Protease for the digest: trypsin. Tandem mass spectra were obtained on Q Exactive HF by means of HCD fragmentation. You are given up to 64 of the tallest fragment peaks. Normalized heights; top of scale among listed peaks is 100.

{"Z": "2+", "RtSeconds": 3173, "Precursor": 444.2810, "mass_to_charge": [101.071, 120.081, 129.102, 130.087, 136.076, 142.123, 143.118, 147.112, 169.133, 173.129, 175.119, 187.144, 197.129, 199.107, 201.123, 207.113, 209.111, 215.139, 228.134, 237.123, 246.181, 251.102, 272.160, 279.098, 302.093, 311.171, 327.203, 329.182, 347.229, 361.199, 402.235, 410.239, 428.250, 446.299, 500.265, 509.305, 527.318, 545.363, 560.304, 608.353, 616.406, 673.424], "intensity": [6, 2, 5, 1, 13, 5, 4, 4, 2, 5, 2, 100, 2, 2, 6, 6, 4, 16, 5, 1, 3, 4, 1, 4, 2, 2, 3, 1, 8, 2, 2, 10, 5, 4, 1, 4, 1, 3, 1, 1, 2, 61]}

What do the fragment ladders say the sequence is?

Neutral precursor mass: 886.547 Da, from m/z 444.2810 at charge 2+.

With water plus a proton (19.018) as the starting point, the y ladder from the C-terminus reads:
y1 147.112: +128.094 = K
y2 246.181: +99.069 = V
y3 347.229: +101.048 = T
y4 446.299: +99.070 = V
y5 545.363: +99.064 = V
y6 616.406: +71.043 = A
y7 673.424: +57.018 = G
Remaining mass between the last y ion and MH+: 214.13 = possibly L/I + T

b-ion series, N-terminus onward, starting at 1.007 (a proton):
b2 215.139: +214.132 = possibly L/I + T
b3 272.160: +57.021 = G

So far the sequence reads [214.132 Da]GAVVTVK, with masses in place of the unread parts.

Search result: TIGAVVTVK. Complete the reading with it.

TI accounts for the 214.132 gap (calc. 214.132).
Whole peptide: calculated 886.549 Da, measured 886.547.

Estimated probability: 0.99
What each peak is:
  129.10 y1-H2O
  130.09 y1-NH3
  147.11 y1
  173.13 internal VT-CO
  187.14 a2
  197.13 b2-H2O
  201.12 internal VT
  215.14 b2
  228.13 internal GAV
  246.18 y2
  272.16 b3
  327.20 internal GAVV
  347.23 y3
  446.30 y4
  545.36 y5
  616.41 y6
  673.42 y7